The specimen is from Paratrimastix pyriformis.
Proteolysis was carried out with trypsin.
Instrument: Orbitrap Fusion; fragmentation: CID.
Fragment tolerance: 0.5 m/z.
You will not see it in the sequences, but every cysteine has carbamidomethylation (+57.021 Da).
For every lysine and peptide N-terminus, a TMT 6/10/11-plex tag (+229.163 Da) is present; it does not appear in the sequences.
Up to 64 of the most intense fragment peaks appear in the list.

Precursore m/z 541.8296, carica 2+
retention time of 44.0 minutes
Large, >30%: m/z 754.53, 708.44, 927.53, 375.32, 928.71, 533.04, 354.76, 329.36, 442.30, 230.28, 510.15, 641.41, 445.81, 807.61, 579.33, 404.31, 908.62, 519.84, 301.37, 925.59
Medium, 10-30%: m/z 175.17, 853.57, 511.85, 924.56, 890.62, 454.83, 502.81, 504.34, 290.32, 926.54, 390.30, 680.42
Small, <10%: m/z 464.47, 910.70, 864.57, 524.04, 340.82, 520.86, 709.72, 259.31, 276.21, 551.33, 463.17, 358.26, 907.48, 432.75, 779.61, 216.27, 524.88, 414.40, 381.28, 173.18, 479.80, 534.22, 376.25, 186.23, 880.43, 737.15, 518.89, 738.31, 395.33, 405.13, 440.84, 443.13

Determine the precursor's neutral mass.
The expression (m/z − 1.00728) × 2 evaluates to 1081.645 Da.

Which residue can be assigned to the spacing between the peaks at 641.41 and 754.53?
The difference is 113.12, which corresponds to leucine or isoleucine (L/I), residue mass 113.08.

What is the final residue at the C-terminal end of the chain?
R, arginine.

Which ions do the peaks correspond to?
y1 at 175.17, y2 at 276.21, y3 at 375.32, y4 at 504.34, y5 at 641.41, y6 at 754.53, b1 at 329.36, b2 at 442.30, b3 at 579.33, b4 at 708.44, b4++ at 354.76, b5 at 807.61, b5++ at 404.31, b6 at 908.62, b6++ at 454.83, y2-NH3 at 259.31, y3-NH3 at 358.26, b6-H2O at 890.62, a1 at 301.37, a2 at 414.40, a5 at 779.61, p-H2O++ at 533.04, y3 isotope at 376.25, b2 isotope at 443.13

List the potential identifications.
VLHEVTR
Posterior probability: 0.99

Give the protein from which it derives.
Narbonolide/10-deoxymethynolide synthase PikA1 (PAPYR_8948, A0ABQ8U9J5), residues 13266 to 13272.

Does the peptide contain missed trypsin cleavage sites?
None.

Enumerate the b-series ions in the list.
b1, b2, b3, b4, b5 and b6.